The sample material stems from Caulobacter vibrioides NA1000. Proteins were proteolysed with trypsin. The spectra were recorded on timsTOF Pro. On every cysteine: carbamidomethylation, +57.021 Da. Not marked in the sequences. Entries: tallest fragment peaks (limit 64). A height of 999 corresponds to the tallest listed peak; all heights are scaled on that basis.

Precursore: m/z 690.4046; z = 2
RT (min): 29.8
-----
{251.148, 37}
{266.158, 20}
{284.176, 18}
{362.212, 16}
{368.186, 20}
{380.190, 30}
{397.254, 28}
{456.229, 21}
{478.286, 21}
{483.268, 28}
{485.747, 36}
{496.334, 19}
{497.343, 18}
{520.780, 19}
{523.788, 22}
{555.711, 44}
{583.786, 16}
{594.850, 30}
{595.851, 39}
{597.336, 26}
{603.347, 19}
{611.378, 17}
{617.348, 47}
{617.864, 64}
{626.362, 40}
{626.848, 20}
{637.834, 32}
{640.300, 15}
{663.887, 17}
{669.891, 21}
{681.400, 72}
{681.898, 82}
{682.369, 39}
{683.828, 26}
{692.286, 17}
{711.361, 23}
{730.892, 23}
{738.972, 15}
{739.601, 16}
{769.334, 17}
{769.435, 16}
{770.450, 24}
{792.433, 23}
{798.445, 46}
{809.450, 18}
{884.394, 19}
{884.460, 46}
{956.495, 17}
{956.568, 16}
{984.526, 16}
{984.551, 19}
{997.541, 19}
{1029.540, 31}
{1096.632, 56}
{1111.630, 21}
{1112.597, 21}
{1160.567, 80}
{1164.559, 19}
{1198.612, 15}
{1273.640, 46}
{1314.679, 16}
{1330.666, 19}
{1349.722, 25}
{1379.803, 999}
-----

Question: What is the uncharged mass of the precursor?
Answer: Mass (neutral) 1378.795 Da, computed as (m/z − 1.00728) × 2.

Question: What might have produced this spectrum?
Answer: GLVLIDRSELHK - 99%

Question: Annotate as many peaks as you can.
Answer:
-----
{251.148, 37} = ?
{266.158, 20} = ?
{284.176, 18} = y2
{362.212, 16} = ?
{368.186, 20} = ?
{380.190, 30} = ?
{397.254, 28} = y3
{456.229, 21} = ?
{478.286, 21} = ?
{483.268, 28} = b9-18^2
{485.747, 36} = ?
{496.334, 19} = ?
{497.343, 18} = ?
{520.780, 19} = ?
{523.788, 22} = ?
{555.711, 44} = ?
{583.786, 16} = ?
{594.850, 30} = ?
{595.851, 39} = ?
{597.336, 26} = ?
{603.347, 19} = ?
{611.378, 17} = b6
{617.348, 47} = b11^2
{617.864, 64} = ?
{626.362, 40} = ?
{626.848, 20} = ?
{637.834, 32} = ?
{640.300, 15} = ?
{663.887, 17} = ?
{669.891, 21} = ?
{681.400, 72} = p-18^2
{681.898, 82} = p-17^2
{682.369, 39} = ?
{683.828, 26} = ?
{692.286, 17} = ?
{711.361, 23} = ?
{730.892, 23} = ?
{738.972, 15} = ?
{739.601, 16} = ?
{769.334, 17} = ?
{769.435, 16} = y6
{770.450, 24} = ?
{792.433, 23} = ?
{798.445, 46} = ?
{809.450, 18} = ?
{884.394, 19} = ?
{884.460, 46} = y7
{956.495, 17} = ?
{956.568, 16} = ?
{984.526, 16} = ?
{984.551, 19} = ?
{997.541, 19} = y8
{1029.540, 31} = ?
{1096.632, 56} = b10
{1111.630, 21} = ?
{1112.597, 21} = ?
{1160.567, 80} = ?
{1164.559, 19} = ?
{1198.612, 15} = ?
{1273.640, 46} = ?
{1314.679, 16} = ?
{1330.666, 19} = ?
{1349.722, 25} = ?
{1379.803, 999} = p
-----

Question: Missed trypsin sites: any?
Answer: 1 missed, following R7.

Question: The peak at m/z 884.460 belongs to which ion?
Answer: The ion at m/z 884.460 is y7, corresponding to the last 7 residues (DRSELHK), charge 1+.

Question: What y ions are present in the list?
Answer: y2, y3, y6, y7 and y8.

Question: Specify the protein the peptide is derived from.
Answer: Large ribosomal subunit protein uL2 (rplB, B8H4D7), residues 15 to 26.